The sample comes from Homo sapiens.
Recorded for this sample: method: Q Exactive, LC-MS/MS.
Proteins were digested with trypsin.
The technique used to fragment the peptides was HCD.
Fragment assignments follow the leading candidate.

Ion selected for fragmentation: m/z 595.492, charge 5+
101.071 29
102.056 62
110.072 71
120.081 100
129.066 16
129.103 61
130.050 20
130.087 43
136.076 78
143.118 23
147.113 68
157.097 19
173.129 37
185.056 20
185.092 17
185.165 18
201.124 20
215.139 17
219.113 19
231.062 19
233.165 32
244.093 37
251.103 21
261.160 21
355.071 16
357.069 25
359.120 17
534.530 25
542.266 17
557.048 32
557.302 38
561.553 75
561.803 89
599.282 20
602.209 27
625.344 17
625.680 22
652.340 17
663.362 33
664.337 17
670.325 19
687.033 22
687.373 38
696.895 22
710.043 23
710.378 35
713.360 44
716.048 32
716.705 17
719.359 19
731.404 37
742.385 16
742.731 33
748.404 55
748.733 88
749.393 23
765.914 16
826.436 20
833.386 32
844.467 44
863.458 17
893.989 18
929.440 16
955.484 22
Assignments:
147.113: y1
696.895: y12(2+)
844.467: y15(2+)
893.989: y16(2+)
625.344: y17(3+)
663.362: y18(3+)
687.033: y19(3+)
716.048: y20(3+)
748.404: y21(3+)
231.062: b2
359.120: b3
602.209: b6
129.103: y1-H2O
130.087: y1-NH3
244.093: int. DGA
101.071: Imm-Q
102.056: Imm-E
110.072: Imm-H
120.081: Imm-F
625.680: y17(3+) iso1
687.373: y19(3+) iso1
748.733: y21(3+) iso1
Interpretation: DDQDGAEPSANSVSAHNLLRLHGFTGHK - very likely, 90%
Theoretical neutral mass: 2972.4125 Da
Bond coverage: 12 of 27
Protein match: Spermatogenesis-associated protein 20 (SPATA20, Q8TB22)
Protein positions: 636-663
Species: Homo sapiens
Order not fixed by the main ion series: D4-A6, S14-H16, N17-H27